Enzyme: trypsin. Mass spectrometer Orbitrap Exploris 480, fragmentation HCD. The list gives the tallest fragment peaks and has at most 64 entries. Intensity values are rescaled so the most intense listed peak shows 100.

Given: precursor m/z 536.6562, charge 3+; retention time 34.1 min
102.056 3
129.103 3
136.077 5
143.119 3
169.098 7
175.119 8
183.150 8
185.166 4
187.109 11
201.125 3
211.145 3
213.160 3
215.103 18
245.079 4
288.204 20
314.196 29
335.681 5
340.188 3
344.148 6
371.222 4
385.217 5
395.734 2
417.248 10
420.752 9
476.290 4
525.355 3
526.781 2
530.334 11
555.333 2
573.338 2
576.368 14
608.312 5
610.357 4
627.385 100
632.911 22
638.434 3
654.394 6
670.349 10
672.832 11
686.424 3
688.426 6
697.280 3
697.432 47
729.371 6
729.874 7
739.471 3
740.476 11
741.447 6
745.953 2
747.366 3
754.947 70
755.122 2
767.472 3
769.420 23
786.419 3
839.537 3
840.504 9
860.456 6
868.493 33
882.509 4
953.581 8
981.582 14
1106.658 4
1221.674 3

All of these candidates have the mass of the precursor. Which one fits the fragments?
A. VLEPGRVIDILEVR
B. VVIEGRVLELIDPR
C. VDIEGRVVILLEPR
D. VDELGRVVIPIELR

Choice D, VDELGRVVIPIELR.

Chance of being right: 0.99
Peak labels:
| m/z | ion |
|---|---|
| 102.06 | imm(E) |
| 175.12 | y1 |
| 183.15 | internal IP-CO |
| 185.17 | internal VI-CO |
| 187.11 | a2 |
| 211.15 | internal IP |
| 213.16 | internal VI |
| 215.10 | b2 |
| 245.08 | internal DE |
| 288.20 | y2 |
| 314.20 | y5++ |
| 335.68 | b6++ |
| 340.19 | internal PIE |
| 344.15 | b3 |
| 385.22 | b7++ |
| 417.25 | y3 |
| 530.33 | y4 |
| 576.37 | y10++ |
| 610.36 | y5-NH3 |
| 627.39 | y5 |
| 632.91 | y11++ |
| 670.35 | b6 |
| 688.43 | y12-H2O++ |
| 697.43 | y12++ |
| 740.48 | y6 |
| 754.95 | y13++ |
| 769.42 | b7 |
| 839.54 | y7 |
| 868.49 | b8 |
| 953.58 | a9 |
| 981.58 | b9 |